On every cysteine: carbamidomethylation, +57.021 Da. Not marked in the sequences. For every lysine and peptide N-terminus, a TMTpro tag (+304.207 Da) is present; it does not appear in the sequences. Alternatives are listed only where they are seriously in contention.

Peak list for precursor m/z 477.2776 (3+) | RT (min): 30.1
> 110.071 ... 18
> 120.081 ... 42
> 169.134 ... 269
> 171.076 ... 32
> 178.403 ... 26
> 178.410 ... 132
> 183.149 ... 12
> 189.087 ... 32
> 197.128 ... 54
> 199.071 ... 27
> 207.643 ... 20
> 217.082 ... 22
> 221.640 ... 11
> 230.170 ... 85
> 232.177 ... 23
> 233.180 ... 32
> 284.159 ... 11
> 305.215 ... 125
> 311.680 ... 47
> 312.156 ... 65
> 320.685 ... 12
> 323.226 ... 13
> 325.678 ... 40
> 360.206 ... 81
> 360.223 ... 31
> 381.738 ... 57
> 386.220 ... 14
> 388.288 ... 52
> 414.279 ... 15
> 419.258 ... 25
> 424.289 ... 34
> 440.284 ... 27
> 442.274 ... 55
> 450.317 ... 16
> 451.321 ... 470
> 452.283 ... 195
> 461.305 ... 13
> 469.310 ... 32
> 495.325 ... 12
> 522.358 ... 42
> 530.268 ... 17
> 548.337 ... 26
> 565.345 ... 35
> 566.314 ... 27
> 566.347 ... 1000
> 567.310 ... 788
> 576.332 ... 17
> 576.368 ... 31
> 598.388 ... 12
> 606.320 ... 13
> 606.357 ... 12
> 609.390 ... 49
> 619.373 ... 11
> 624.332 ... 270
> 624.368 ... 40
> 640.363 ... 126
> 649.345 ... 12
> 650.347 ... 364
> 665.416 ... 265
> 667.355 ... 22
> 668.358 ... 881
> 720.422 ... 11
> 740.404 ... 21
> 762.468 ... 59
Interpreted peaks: 451.321 -> y1, 566.347 -> y2, 665.416 -> y3, 762.468 -> y4, 381.738 -> y4^2, 452.283 -> b1, 567.310 -> b2, 668.358 -> b3, 548.337 -> y2-H2O, 650.347 -> b3-H2O, 424.289 -> a1, 640.363 -> a3, 169.134 -> internal-PV-CO, 189.087 -> internal-DT-CO, 197.128 -> internal-PV, 199.071 -> internal-DT-H2O, 217.082 -> internal-DT, 312.156 -> internal-PVD, 120.081 -> imm(F), 305.215 -> whole tag
Candidates, best first:
  FDTPVDK - 99%
Modified residues: only the fixed ones
Theoretical neutral mass: 1428.8110 Da
Precursor error: -0.0 ppm
Explained intensity: 76%
Bond coverage: 6 of 6
Protein: Transcription initiation factor IIB (GTF2B, Q00403)
Species: Homo sapiens
Order not shown by the fragments: none

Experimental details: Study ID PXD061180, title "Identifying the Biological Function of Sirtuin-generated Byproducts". Species of origin: Homo sapiens. The sample: strain: HCT116; material: cell lysate; extract: soluble fraction after 48-58 °C heat gradient; multiplexed treatments: water control, O-acetyl-ADP-ribose, ADP-ribose, nicotinamide, NAD, AMP (1 mM each). Cleaved with trypsin. Run on Orbitrap Fusion Lumos, fragmented with HCD.